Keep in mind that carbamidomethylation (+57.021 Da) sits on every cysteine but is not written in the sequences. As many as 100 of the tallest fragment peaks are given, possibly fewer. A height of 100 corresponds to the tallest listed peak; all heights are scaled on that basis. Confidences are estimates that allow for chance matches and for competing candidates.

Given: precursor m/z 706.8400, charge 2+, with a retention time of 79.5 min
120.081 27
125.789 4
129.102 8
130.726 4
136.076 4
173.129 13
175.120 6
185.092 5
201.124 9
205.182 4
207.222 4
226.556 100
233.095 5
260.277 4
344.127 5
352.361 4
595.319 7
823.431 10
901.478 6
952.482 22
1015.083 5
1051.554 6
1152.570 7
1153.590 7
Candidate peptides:
- EMTVEDITTAFR: very high, 99%
Modifications: none | Intensity explained: 34% | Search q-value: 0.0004 | Observed mass: 1411.665 Da | Residues whose order the peaks leave open: E1-M2, D6-I7, T8-F11
Fragment annotation:
m/z 120.081: imm F
m/z 175.120: y1
m/z 233.095: a2
m/z 344.127: b3-18
m/z 595.319: y5
m/z 823.431: y7
m/z 952.482: y8
m/z 1051.554: y9
m/z 1152.570: y10

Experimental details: The biological material was derived from Fomitopsis pinicola. Digestion protease: trypsin. Acquisition instrument: Orbitrap Exploris 480.